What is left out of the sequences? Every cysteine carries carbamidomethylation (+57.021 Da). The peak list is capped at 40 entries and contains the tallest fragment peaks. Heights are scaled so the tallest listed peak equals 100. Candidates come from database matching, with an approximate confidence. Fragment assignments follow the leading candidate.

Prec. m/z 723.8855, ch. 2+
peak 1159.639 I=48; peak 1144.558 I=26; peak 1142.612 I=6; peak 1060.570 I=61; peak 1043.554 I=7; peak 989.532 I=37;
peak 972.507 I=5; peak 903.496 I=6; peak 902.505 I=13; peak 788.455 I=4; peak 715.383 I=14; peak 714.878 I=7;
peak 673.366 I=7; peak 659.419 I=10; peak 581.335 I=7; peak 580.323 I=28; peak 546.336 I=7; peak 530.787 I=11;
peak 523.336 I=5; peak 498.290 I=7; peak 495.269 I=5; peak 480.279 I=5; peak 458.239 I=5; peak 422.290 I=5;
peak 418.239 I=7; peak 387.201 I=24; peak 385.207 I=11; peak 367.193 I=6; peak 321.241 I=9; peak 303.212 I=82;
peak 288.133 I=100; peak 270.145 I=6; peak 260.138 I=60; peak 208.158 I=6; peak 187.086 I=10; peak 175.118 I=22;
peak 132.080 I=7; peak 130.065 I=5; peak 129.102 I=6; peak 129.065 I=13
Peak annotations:
175.118 → y1 +R
303.212 → y2 +K
418.239 → y3 +D
546.336 → y4 +K
659.419 → y5 +I
788.455 → y6 +E
902.505 → y7 +N
989.532 → y8 +S
495.269 → y8^2+
1060.570 → y9 +A
530.787 → y9^2+
1159.639 → y10 +V
580.323 → y10^2+
673.366 → y11^2+ +W
288.133 → b2 +TW
387.201 → b3 +V
458.239 → b4 +A
1144.558 → b10
972.507 → y8-17
1142.612 → y10-17
260.138 → a2
714.878 → precursor-18^2+
Peptide call: TWVASNEIKDKR
Estimated confidence: very strong, 99%
Formula: C63H103N19O20
Precursor mass error: -4.3 ppm
From protein: CCR4-NOT transcription complex subunit 3 (CNOT3, O75175)
Residues: 64-75

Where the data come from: In terms of species, the sample is from Homo sapiens. Conditions of this sample: extract: whole proteome; method: triplex SILAC (light/medium/heavy), basic reversed-phase fractionation, Q Exactive; silac mix: light lenalidomide 1 uM, medium lenalidomide 10 uM, heavy DMSO; fraction: 19. Enzyme: trypsin. The experiment used HCD for fragmentation.